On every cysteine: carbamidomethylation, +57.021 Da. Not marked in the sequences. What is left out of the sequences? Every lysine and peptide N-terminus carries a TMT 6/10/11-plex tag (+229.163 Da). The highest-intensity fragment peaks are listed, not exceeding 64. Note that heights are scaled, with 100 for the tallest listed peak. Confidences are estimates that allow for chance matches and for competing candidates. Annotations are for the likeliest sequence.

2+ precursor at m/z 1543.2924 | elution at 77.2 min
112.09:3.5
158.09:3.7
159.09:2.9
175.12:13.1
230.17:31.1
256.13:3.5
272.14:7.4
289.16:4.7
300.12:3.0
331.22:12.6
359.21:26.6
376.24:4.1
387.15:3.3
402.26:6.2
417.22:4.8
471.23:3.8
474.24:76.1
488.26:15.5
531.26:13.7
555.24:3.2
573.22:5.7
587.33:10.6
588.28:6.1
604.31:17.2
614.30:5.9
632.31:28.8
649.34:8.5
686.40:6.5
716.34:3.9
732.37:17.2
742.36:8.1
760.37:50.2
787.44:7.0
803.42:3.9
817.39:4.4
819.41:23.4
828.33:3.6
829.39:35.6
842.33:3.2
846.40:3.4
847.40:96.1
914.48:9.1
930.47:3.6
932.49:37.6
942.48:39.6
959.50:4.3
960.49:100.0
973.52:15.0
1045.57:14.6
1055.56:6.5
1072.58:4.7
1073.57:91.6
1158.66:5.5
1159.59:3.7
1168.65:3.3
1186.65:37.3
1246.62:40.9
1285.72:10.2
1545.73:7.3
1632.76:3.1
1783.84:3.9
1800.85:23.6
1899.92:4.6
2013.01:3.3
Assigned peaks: 960.49 is b7; 847.40 is b6; 1073.57 is b8; 474.24 is b2; 760.37 is b5; 1246.62 is y11; 942.48 is b7-18; 932.49 is a7; 1186.65 is b9; 829.39 is b6-18; 230.17 is intact tag; 632.31 is b4; 359.21 is b1; 1800.85 is y17; 819.41 is a6; 604.31 is a4; 732.37 is a5; 488.26 is y4; 973.52 is y8; 1045.57 is a8; 531.26 is b3; 175.12 is y1; 331.22 is a1; 587.33 is y5; 1285.72 is b10; 742.36 is b5-18; 272.14 is y2-17; 1545.73 is y14; 787.44 is y7; 1055.56 is b8-18; 686.40 is y6; 614.30 is b4-18; 573.22 is internal PSDSGE; 1158.66 is a9; 417.22 is y3; 289.16 is y2; 1899.92 is y18; 1783.84 is y17-17; 471.23 is y4-17; 1159.59 is y10; 158.09 is y1-17; 256.13 is internal PAS; 112.09 is immonium R-17; 387.15 is internal SPSD; 2013.01 is y19; 1168.65 is b9-18; 555.24 is internal PASPSD; 1632.76 is y15; 300.12 is internal PSD; 159.09 is immonium W
Top hit: EDGTQSLIIVPASPSDSGEWTVVAQNR - 0.99
Mods: only the fixed ones | Chemical formula: C130[13C]4H214N35[15N]O47 | Intensity explained: 94% | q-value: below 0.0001 | Source protein: Titin (Ttn, A2ASS6) | Measured neutral mass: 3084.570 Da

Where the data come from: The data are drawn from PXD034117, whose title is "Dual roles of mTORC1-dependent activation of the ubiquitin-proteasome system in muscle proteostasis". Derived from Mus musculus. Conditions of this sample: material: skeletal muscle. Enzyme: trypsin. The mass spectrometer was Q Exactive HF.